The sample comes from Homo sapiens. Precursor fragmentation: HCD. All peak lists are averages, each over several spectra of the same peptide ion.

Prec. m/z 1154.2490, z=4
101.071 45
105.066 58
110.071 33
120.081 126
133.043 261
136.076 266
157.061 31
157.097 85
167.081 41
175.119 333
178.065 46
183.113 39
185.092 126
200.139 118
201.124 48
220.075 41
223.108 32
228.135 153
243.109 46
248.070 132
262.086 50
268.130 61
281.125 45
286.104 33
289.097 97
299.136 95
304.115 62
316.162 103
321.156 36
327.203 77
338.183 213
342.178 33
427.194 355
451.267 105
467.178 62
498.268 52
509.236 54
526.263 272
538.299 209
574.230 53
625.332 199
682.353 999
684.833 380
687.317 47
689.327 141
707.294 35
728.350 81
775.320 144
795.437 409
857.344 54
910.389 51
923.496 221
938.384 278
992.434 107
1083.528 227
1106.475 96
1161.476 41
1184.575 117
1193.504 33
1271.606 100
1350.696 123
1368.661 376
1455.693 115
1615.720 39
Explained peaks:
175.119 → y1
338.183 → y2
451.267 → y3
538.299 → y4
625.332 → y5
682.353 → y6
795.437 → y7
923.496 → y8
1083.528 → y9
1184.575 → y10
1271.606 → y11
1368.661 → y12
684.833 → y12²⁺
1455.693 → y13
728.350 → y13²⁺
1615.720 → y14
248.070 → b2
775.320 → b7
938.384 → b8
1106.475 → b10
1193.504 → b11
321.156 → y2-NH3
857.344 → b16-H2O²⁺
220.075 → a2
910.389 → a8
157.097 → PS-CO internal
167.081 → PS-H2O internal
183.113 → SL-H2O internal
185.092 → PS internal
200.139 → QV-CO internal
201.124 → SL internal
228.135 → QV internal
243.109 → NQ internal
262.086 → TC(+57.02) internal
281.125 → PSN-H2O internal
286.104 → STD-H2O internal
289.097 → C(+57.02)Q internal
299.136 → PSN internal
304.115 → STD internal
342.178 → NQV internal
427.194 → PSNQ internal
467.178 → YSTD internal
526.263 → PSNQV internal
574.230 → PSTC(+57.02)Q internal
687.317 → PSTC(+57.02)QL internal
689.327 → PSNQVY internal
101.071 → immonium Q
110.071 → immonium H
120.081 → immonium F
133.043 → immonium C(cam)
136.076 → immonium Y
Likeliest peptide: SC(+57.02)GGYLHYPASSC(+57.02)GFSYPSNQVYSTDLC(+57.02)SPSTC(+57.02)QLGSSLYR
Confidence: strong
Other candidates: nothing close
From protein: Keratin-associated protein 13-1 (KRTAP13-1, Q8IUC0); Protein positions: 14-54; Species: Homo sapiens; Stretches of unproven order: S1-C2, G3-H7, P9-A10, S12-L27